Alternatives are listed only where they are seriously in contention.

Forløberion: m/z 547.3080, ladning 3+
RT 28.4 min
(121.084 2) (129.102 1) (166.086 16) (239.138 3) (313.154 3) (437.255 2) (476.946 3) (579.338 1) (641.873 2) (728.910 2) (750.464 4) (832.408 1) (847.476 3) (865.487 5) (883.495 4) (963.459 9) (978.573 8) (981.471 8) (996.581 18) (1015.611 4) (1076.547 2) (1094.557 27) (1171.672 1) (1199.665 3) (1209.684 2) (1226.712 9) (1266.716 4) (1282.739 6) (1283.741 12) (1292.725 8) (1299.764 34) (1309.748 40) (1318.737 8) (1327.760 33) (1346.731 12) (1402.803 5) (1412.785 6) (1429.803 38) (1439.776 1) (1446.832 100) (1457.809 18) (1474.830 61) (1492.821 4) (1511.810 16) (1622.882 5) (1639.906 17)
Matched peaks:
166.09: y1
313.15: y2
728.91: b12-H2O²⁺
1015.61: b8
1094.56: y9-NH3
1209.68: b10-NH3
1226.71: b10
1299.76: a11
1309.75: b11-H2O
1327.76: b11
1446.83: a12
1457.81: b12-NH3
1474.83: b12
1511.81: y12
1639.91: parent
First choice: KPRFTTKRPNTFF
ID confidence: strong
PTMs: none | Precursor mass error: +1.7 ppm | Share of listed intensity explained: 67% | Order not fixed by the main ion series: P2-R8, P9-N10

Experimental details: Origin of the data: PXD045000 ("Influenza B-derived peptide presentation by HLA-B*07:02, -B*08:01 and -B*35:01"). The sample was prepared from Homo sapiens. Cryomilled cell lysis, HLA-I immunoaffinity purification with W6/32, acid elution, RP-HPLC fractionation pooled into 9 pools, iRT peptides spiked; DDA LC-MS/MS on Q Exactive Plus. The analysis was done without digesting the sample with a protease.